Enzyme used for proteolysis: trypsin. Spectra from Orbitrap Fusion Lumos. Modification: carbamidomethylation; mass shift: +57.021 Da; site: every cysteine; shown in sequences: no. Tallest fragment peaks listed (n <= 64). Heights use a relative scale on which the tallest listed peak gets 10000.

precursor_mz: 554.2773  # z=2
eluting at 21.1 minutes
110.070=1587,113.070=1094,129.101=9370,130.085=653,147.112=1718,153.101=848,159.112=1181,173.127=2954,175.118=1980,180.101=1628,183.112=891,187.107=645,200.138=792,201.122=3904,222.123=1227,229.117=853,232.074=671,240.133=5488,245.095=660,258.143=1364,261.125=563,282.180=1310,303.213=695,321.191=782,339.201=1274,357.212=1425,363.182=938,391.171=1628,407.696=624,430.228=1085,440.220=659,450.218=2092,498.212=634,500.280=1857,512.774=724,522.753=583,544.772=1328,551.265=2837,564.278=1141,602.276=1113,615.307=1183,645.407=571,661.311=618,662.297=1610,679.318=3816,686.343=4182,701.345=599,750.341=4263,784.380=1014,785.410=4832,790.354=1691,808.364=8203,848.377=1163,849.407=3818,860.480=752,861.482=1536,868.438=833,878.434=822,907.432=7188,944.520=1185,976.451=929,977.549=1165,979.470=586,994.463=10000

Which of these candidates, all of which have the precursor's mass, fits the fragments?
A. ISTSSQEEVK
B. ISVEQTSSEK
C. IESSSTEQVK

The answer is B, ISVEQTSSEK. b and y ions matched to peaks: 4 for A, 9 for B and 2 for C.

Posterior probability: 99%
Peak identities: 147.112 y1, 363.182 y3, 450.218 y4, 551.265 y5, 679.318 y6, 808.364 y7, 907.432 y8, 994.463 y9, 201.122 b2, 129.101 y1-H2O, 130.085 y1-NH3, 258.143 y2-H2O, 661.311 y6-H2O, 662.297 y6-NH3, 790.354 y7-H2O, 976.451 y9-H2O, 183.112 b2-H2O, 282.180 b3-H2O, 173.127 a2, 159.112 internal SV-CO, 187.107 internal SV, 229.117 internal VE